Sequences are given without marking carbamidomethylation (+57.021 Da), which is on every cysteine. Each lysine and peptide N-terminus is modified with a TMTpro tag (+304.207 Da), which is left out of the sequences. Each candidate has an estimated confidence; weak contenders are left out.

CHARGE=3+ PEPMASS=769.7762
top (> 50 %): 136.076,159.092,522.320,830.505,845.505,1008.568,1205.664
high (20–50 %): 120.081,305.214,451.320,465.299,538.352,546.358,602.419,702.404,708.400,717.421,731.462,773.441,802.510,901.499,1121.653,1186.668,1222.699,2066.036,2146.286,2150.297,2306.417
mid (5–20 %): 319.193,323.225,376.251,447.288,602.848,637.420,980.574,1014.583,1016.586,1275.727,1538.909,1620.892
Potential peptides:
1. LALENYITALQAVPPRPH (very high, 98%)
Formula: C100[13C]7H172N26[15N]2O28; Error: -0.2 ppm; Share of listed intensity explained: 49%; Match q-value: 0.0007; Protein's organism: Rattus norvegicus; Specificity: one end was not made by the enzyme; Residues the ladder does not order: L1-L3, V13-H18
Fragment matches: 136.076 -> immonium Y, 305.214 -> tag ion, 602.419 -> b3, 702.404 -> y6, 731.462 -> b4, 773.441 -> y7, 845.505 -> b5, 901.499 -> y8, 980.574 -> a6, 1008.568 -> b6, 1014.583 -> y9, 1121.653 -> b7, 1186.668 -> y11, 1205.664 -> b8-NH3, 1222.699 -> b8, 1275.727 -> b9-H2O

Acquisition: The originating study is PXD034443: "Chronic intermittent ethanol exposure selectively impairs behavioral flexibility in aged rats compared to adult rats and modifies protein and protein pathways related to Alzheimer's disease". Sample source (organism): Rattus norvegicus. Sample conditions: material: hippocampus; time: young adult (8 weeks old at start); tmt mix: ethanol gavage and water gavage rats; fraction: 18. Protease for the digest: trypsin. The data come from Q Exactive HF.